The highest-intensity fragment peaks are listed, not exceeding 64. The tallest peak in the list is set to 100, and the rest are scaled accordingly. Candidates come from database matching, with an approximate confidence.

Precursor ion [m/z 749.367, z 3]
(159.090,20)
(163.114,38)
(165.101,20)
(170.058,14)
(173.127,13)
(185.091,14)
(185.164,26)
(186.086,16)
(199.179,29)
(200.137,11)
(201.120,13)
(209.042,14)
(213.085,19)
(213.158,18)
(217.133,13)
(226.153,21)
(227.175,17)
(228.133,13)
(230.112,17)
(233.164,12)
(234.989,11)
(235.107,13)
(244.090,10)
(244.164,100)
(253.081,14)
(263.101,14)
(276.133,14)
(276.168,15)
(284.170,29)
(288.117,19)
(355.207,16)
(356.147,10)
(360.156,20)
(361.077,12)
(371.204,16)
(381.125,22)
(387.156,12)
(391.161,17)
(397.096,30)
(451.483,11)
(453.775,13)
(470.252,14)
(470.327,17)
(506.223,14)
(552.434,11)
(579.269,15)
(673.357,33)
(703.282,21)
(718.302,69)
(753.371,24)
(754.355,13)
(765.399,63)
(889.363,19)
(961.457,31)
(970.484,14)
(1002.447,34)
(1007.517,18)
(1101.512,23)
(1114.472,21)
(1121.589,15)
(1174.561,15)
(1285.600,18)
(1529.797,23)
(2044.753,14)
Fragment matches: 159.090 (immonium W); 226.153 (y2-H2O); 244.164 (y2); 703.282 (b6); 889.363 (b7); 961.457 (y8); 1002.447 (b8); 1101.512 (b9)
Peptide call: FTDMHAWIVALPDFKDDPK 0.90
Mods: none; Bond coverage: 6 of 18; Species: Nitrospira moscoviensis; Precursor neutral mass: 2245.079 Da; Order not shown by the fragments: F1-A6, A10-L11, P12-D17, P18-K19

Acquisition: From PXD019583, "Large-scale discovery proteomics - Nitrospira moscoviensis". This sample is of Nitrospira moscoviensis origin. Soluble proteins: bead/sonication lysis, TCA precipitation, urea, DTT/IAM, trypsin, high pH RP fractionation (8 fractions). Membranes: French press, ultracentrifugation, DDM solubilisation, LysC/trypsin/chymotrypsin digests, Oasis HLB. Nano-LC DDA on Q Exactive Plus, duplicate injections. Experimental condition: run type: fraction series; strain: M-1; genome: NZ_CP011801.1; material: cells; medium: NOB mineral salts medium with nitrite; setting: membrane bioreactor, steady state; extract: soluble protein fraction, high pH reversed-phase fractionated; fraction: high pH fraction 7. Digested with trypsin.